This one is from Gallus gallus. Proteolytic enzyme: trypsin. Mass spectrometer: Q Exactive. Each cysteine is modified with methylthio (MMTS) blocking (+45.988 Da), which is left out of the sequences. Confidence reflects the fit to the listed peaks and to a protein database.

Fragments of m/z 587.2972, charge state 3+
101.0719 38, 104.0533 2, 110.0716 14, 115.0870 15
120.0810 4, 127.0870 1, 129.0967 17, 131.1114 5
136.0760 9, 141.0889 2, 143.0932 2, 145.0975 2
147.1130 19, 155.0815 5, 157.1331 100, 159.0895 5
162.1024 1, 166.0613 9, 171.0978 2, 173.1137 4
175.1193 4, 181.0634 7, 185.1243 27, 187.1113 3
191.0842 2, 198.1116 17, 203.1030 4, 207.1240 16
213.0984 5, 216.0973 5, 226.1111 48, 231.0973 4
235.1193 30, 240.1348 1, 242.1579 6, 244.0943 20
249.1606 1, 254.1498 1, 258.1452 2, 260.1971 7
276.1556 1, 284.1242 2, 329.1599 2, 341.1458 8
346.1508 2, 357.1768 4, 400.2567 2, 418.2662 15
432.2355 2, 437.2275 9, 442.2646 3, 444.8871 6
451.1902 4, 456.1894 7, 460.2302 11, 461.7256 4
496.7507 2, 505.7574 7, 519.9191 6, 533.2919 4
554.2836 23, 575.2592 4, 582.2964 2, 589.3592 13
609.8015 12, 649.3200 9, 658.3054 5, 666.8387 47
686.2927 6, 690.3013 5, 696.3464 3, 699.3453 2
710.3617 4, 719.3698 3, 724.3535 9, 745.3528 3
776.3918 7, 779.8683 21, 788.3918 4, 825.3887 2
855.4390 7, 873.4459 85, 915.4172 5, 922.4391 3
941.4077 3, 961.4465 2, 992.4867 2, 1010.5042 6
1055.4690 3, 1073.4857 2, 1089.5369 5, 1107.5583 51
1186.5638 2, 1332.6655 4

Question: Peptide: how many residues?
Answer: 16 residues long.

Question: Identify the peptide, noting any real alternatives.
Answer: ALQDPQPHPGWDGTLK, probability 0.99

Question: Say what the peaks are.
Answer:
Imm-Q: 101.0719
Imm-H: 110.0716
int. PG-CO: 127.0870
y1: 147.1130
int. PG: 155.0815
a2: 157.1331
Imm-W: 159.0895
int. PH-CO: 207.1240
int. QD-CO: 216.0973
int. PH: 235.1193
int. QD: 244.0943
y5-H2O^2+: 258.1452
y2: 260.1971
int. QDP: 341.1458
int. LQD: 357.1768
y4-H2O: 400.2567
y4: 418.2662
y8^2+: 437.2275
int. PGWD: 456.1894
int. PQPH: 460.2302
y9-H2O^2+: 496.7507
y9^2+: 505.7574
y5: 533.2919
y10^2+: 554.2836
y11-NH3^2+: 609.8015
y12^2+: 666.8387
int. PHPGWD: 690.3013
y6: 719.3698
y13^2+: 724.3535
y7: 776.3918
y14-NH3^2+: 779.8683
y8-H2O: 855.4390
y8: 873.4459
y9-H2O: 992.4867
y9: 1010.5042
y10: 1107.5583
y12: 1332.6655